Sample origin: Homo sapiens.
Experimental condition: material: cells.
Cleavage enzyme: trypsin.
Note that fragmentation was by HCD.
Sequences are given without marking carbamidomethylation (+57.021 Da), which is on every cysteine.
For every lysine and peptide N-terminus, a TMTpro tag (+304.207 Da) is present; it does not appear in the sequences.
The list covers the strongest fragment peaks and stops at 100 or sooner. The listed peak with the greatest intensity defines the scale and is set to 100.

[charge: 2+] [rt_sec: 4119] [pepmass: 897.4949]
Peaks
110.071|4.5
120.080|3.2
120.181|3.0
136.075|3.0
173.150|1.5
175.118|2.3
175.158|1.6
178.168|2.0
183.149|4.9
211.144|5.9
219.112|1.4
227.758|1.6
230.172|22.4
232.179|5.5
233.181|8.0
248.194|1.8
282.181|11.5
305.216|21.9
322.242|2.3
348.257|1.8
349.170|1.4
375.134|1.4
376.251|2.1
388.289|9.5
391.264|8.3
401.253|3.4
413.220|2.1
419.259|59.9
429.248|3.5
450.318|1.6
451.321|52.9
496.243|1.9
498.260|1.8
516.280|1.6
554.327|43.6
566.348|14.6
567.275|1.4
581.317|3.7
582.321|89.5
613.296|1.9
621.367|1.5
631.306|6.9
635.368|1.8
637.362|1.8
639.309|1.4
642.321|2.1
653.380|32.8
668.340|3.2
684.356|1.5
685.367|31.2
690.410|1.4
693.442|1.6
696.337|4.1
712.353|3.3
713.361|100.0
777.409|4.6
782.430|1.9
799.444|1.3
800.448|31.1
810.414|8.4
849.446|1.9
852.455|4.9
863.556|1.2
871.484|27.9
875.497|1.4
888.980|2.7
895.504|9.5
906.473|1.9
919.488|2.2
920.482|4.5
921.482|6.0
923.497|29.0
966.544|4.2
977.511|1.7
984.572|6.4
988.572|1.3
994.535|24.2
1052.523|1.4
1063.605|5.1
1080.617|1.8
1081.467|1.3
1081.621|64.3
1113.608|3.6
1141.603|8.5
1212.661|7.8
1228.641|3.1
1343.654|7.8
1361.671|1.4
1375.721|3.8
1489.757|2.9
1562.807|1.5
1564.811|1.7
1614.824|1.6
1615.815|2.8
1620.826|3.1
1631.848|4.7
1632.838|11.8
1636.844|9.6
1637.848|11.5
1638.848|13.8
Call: NYMPLAFSDK [high, 99%]
Intensity explained: 79%; Bonds covered: 9 of 9; From protein: Dynactin subunit 4 (DCTN4, Q9UJW0); Location: 172-181; Measured neutral mass: 1792.975 Da; Order not shown by the fragments: none
Assigned peaks: imm(F) (120.080), imm(Y) (136.075), int(PL-CO) (183.149), int(PL) (211.144), int(AF) (219.112), int(PLA) (282.181), whole tag (305.216), a1 (391.264), int(MPLA) (413.220), b1 (419.259), int(PLAF) (429.248), y1 (451.321), int(PLAFS) (516.280), a2 (554.327), y2 (566.348), b2 (582.321), int(PLAFSD) (631.306), y3-H2O (635.368), y3 (653.380), a3 (685.367), b3-NH3 (696.337), b3 (713.361), y4-H2O (782.430), y4 (800.448), b4 (810.414), y5 (871.484), precursor-NH3++ (888.980), a5 (895.504), b5-NH3 (906.473), b5 (923.497), a6 (966.544), b6-NH3 (977.511), y6 (984.572), b6 (994.535), y7-H2O (1063.605), y7 (1081.621), a7 (1113.608), b7 (1141.603), y8 (1212.661), b8 (1228.641), b9 (1343.654), y9 (1375.721)